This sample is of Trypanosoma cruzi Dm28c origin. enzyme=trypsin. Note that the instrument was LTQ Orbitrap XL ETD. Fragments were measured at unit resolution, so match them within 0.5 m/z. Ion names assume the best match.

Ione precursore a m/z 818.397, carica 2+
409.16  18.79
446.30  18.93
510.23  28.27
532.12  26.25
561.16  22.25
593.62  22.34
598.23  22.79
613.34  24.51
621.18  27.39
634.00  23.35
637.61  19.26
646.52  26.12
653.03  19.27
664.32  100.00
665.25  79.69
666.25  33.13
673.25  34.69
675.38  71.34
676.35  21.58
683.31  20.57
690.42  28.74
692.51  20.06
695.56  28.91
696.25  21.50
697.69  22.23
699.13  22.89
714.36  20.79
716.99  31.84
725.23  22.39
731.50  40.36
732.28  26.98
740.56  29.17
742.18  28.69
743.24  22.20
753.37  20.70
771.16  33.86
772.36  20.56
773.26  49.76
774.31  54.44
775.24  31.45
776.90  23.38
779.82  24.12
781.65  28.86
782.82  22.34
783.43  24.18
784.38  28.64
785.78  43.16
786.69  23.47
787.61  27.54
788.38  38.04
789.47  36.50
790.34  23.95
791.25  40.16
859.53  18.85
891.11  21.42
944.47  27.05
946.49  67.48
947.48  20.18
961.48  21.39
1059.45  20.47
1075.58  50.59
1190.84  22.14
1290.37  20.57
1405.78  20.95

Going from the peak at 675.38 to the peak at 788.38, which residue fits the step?
Gap of 113.00 observed, consistent with residue mass 113.08 for leucine or isoleucine (L/I).

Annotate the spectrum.
446.30 = y(4) | 675.38 = y(6) +ND | 788.38 = y(7) +I | 859.53 = y(8) +A | 946.49 = y(9) +S | 1075.58 = y(10) +E | 1405.78 = y(13) +SEN | 690.42 = b(6) | 961.48 = b(9) +SAI | 673.25 = b(6)-NH3 | 944.47 = b(9)-NH3 | 561.16 = b(5) or y(5) | 676.35 = y(6)+i | 947.48 = y(9)+i

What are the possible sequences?
MVSENESAINDVVTK (confidence 99%)

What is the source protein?
Mucin-associated surface protein (MASP) (TCDM_01989, V5BN56), residues 106 to 120.

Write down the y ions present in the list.
y4, y6, y7, y8, y9, y10 and y13.